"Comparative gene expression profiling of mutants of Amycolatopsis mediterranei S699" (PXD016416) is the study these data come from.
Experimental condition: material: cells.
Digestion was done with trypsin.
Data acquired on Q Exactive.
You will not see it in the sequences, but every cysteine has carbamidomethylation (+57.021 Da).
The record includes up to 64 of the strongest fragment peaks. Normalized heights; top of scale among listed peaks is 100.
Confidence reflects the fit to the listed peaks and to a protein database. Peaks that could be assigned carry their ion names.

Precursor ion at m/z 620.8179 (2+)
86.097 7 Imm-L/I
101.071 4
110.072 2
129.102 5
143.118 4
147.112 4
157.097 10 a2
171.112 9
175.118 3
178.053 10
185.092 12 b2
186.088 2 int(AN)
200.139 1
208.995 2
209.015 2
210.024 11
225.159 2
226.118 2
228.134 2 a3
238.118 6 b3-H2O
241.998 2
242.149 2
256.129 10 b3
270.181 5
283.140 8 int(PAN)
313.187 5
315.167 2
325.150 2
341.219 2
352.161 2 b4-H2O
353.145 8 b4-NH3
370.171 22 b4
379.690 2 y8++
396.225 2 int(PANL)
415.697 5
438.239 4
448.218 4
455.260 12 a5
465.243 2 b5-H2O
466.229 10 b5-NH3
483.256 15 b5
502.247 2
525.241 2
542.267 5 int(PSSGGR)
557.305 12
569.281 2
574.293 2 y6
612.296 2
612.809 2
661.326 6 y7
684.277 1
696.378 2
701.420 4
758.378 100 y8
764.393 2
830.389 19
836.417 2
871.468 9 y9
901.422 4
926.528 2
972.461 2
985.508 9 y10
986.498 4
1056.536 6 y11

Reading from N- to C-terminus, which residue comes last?
Threonine, T.

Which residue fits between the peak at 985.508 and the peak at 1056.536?
gap=71.028; residue=alanine (A); residue mass=71.037

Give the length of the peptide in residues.
It contains 13 residues.

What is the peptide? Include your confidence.
SPANLPSSGGRPT
Estimated confidence: 99%
Alternative assignments: nothing close

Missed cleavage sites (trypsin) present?
No site was missed.